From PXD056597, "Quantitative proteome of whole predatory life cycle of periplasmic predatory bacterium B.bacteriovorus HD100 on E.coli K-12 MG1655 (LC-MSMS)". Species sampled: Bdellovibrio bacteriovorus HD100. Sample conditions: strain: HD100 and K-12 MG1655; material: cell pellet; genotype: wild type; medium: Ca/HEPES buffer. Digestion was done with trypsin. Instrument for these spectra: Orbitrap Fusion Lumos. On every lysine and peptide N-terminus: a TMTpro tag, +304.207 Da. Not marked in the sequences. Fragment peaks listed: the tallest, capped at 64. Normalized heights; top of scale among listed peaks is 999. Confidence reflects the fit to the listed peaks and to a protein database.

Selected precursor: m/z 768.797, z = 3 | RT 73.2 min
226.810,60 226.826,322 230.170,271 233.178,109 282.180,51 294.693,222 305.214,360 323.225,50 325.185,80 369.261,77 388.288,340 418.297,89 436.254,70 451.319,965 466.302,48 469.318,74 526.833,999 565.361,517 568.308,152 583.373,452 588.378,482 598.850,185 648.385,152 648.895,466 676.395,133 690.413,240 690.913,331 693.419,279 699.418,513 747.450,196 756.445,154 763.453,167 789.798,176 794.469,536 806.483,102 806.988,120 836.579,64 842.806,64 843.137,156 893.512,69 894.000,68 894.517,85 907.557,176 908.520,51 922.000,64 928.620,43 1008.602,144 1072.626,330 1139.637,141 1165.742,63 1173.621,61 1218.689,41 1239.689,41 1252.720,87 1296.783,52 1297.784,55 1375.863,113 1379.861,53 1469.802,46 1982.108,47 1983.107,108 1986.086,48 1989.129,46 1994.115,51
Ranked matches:
* KVTDLMTLTQNK - 0.99
PTMs: only the fixed ones
Bonds covered: 11 of 11
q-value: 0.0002
Protein: Uncharacterized protein (Bd0161, Q6MRC7)
Measured neutral mass: 2303.369 Da
Order not fixed by the main ion series: none
Fragment ions: intact tag 305.214 | b1++ 369.261 | y1 451.319 | b3++ 469.318 | b4++ 526.833 | y2 565.361 | b5++ 583.373 | b6++ 648.895 | y3-NH3 676.395 | b7-H2O++ 690.413 | b7-H2O++ M+1 690.913 | y3 693.419 | b7++ 699.418 | b8-NH3++ 747.450 | y4 794.469 | b9++ 806.483 | b9++ M+1 806.988 | b2 836.579 | y5 907.557 | y6 1008.602 | y7 1139.637 | b5 1165.742 | y8 1252.720 | b6 1296.783 | b6 M+1 1297.784